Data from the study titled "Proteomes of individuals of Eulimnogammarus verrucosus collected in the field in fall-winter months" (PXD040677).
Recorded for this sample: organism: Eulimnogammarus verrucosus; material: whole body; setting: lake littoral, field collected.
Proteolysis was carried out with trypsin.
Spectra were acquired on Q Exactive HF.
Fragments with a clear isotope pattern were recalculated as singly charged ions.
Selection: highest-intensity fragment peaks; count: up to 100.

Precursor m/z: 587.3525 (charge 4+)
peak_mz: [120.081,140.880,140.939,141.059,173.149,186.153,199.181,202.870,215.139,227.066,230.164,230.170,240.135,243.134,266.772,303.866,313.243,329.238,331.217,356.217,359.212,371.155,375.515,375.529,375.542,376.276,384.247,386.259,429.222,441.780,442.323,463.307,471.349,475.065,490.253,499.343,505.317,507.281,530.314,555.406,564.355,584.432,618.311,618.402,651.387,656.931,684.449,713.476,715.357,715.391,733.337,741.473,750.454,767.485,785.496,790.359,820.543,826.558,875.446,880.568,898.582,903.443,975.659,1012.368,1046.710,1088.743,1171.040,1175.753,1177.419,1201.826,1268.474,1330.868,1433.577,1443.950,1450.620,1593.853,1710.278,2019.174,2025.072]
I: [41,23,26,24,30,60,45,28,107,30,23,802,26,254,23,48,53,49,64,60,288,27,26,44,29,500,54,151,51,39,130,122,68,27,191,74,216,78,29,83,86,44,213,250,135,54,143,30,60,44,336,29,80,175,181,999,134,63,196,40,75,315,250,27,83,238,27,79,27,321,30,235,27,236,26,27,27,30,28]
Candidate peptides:
1) [+229.1629]-EMQDGILELIK[+229.1629]IEK[+229.1629] (uncertain)
2) [+229.1629]-EMQDGIIELIK[+229.1629]IEK[+229.1629] (uncertain)
Observed mass: 2345.381 Da
Peak identities (first sequence):
790.359,b5
230.170,tag ion
376.276,y1
733.337,b4
1201.826,y6
903.443,b6
359.212,b1
243.134,int LE
975.659,y4
618.402,y3
1088.743,y5
1443.950,y8
1330.868,y7
505.317,y2
618.311,b3
875.446,a6
490.253,b2
215.139,int LE-CO
471.349,int IK[+229.1629]
331.217,a1
356.217,int ILE
656.931,y7-H2O 2+
584.432,int LIK[+229.1629]
713.476,y8-H2O 2+